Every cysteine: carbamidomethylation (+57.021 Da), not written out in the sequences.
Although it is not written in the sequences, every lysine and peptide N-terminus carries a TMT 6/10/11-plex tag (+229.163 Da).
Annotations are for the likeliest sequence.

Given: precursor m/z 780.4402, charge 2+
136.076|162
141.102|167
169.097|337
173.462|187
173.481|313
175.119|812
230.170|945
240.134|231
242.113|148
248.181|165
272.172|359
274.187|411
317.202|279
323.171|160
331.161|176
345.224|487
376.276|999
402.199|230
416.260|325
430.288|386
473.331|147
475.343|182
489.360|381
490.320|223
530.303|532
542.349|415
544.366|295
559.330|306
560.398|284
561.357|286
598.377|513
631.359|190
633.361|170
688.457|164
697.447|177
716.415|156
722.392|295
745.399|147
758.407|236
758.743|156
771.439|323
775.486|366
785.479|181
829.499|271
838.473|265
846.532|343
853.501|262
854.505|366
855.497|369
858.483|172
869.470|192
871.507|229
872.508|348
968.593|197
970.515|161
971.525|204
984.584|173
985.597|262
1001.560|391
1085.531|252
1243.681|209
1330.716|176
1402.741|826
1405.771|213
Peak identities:
m/z 376.276: y1 +K
m/z 475.343: y2 +V
m/z 1001.560: y6
m/z 1243.681: y8 +LE
m/z 317.202: b1 +S
m/z 430.288: b2 +L
m/z 559.330: b3 +E
m/z 722.392: b4 +Y
m/z 869.470: b5 +F
m/z 1085.531: b7 +SE
m/z 771.439: precursor-H2O(2+)
m/z 136.076: Y immonium
m/z 230.170: whole tag
Candidates, best first:
* SLEYFSEVK	99%
Mods: only the fixed ones; Calculated mass: 1558.8649 Da; Mass error: +0.6 ppm; Matched intensity: 26%; Bonds covered: 7 of 8; Taxon: Chlamydomonas reinhardtii

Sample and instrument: The analysed material came from Chlamydomonas reinhardtii. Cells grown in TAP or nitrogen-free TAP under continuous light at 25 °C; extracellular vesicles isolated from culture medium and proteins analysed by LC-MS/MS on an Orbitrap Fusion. Sample details: material: extracellular vesicles from culture medium. Digestion was done with trypsin. Spectra from Orbitrap Fusion, fragmentation method HCD.